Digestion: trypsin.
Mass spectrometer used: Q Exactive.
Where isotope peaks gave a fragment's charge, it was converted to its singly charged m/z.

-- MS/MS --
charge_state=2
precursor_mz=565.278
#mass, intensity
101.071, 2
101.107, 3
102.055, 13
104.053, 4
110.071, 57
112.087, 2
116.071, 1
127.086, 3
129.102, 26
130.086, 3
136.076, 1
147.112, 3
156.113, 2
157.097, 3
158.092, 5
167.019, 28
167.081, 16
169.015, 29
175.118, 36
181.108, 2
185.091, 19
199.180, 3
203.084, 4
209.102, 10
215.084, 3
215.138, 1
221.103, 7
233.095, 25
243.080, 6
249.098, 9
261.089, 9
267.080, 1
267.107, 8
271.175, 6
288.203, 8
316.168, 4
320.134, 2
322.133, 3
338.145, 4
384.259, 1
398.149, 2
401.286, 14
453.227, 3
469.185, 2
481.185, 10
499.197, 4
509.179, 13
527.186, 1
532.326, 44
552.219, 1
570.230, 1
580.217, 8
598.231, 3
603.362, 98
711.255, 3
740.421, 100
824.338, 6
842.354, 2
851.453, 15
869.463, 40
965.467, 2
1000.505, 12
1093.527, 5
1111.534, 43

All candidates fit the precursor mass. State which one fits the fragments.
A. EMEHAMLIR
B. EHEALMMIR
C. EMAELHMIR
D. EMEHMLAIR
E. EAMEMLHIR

Option: A; peptide: EMEHAMLIR. Looking at matched b and y ions, we get 12 for A, 5 for B, 6 for C, 9 for D and 4 for E.

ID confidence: 99%
What each peak is: 175.118 y1+ | 288.203 y2+ | 401.286 y3+ | 532.326 y4+ | 603.362 y5+ | 740.421 y6+ | 869.463 y7+ | 1000.505 y8+ | 261.089 b2+ | 527.186 b4+ | 598.231 b5+ | 842.354 b7+ | 158.092 y1-NH3+ | 271.175 y2-NH3+ | 384.259 y3-NH3+ | 851.453 y7-H2O+ | 243.080 b2-H2O+ | 509.179 b4-H2O+ | 580.217 b5-H2O+ | 711.255 b6-H2O+ | 824.338 b7-H2O+ | 102.055 a1+ | 233.095 a2+ | 499.197 a4+ | 570.230 a5+ | 181.108 internal-HA-CO | 203.084 internal-AM | 209.102 internal-HA | 249.098 internal-EH-H2O | 267.107 internal-EH | 316.168 internal-AML | 320.134 internal-EHA-H2O | 338.145 internal-EHA | 398.149 internal-MEH | 453.227 internal-HAML | 469.185 internal-MEHA | 104.053 immonium M | 110.071 immonium H | 112.087 immonium R-NH3